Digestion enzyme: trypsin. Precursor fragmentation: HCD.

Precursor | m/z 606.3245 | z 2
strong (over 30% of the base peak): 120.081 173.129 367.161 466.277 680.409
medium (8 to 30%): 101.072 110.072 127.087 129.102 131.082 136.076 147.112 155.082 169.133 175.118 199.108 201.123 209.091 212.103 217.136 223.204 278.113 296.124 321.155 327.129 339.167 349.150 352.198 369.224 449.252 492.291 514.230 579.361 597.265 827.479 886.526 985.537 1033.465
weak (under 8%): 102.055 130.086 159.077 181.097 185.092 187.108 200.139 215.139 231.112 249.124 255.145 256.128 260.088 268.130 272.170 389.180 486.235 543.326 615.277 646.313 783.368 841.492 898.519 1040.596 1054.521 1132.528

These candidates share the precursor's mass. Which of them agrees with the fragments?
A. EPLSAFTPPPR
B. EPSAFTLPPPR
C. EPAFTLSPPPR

Answer B: EPSAFTLPPPR.

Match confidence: 0.99
Peak assignments:
a1: 102.06
immonium F: 120.08
internal-SA-28: 131.08
internal-SA: 159.08
y1: 175.12
internal-PS: 185.09
a2: 199.11
b2-18: 209.09
internal-TL: 215.14
internal-FT-18: 231.11
internal-FT: 249.12
y2-17: 255.15
internal-PSA: 256.13
y2: 272.17
b3-18: 296.12
y3-17: 352.20
b4-18: 367.16
y3: 369.22
y4-17: 449.25
y4: 466.28
b5-18: 514.23
y5: 579.36
b6-18: 615.28
y6: 680.41
y7: 827.48
y8: 898.52
y9: 985.54